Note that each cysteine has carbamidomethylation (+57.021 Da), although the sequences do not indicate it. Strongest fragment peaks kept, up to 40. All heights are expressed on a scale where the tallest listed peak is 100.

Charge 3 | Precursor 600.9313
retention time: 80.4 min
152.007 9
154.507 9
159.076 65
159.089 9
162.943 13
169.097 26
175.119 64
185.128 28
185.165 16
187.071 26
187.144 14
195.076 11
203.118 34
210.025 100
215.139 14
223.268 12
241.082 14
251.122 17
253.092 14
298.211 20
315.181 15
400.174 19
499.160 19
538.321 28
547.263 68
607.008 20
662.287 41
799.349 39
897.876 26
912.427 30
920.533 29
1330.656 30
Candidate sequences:
1. DAEEEPAFLHDGWER | 0.90
Molecular formula: C79H109N21O28
Precursor mass error: -1.7 ppm
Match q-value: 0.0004
Measured neutral mass: 1799.772 Da
Peak labels:
* 159.076 = a2
* 159.089 = imm W
* 169.097 = internal PA
* 175.119 = y1
* 187.071 = b2
* 253.092 = internal HD
* 400.174 = y6++
* 547.263 = y4
* 662.287 = y5
* 799.349 = y6
* 912.427 = y7

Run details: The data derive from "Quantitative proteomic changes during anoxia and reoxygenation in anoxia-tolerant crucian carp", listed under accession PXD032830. Experimental condition: organism: Carassius carassius. Proteins were cut into peptides with trypsin. Run on Q Exactive.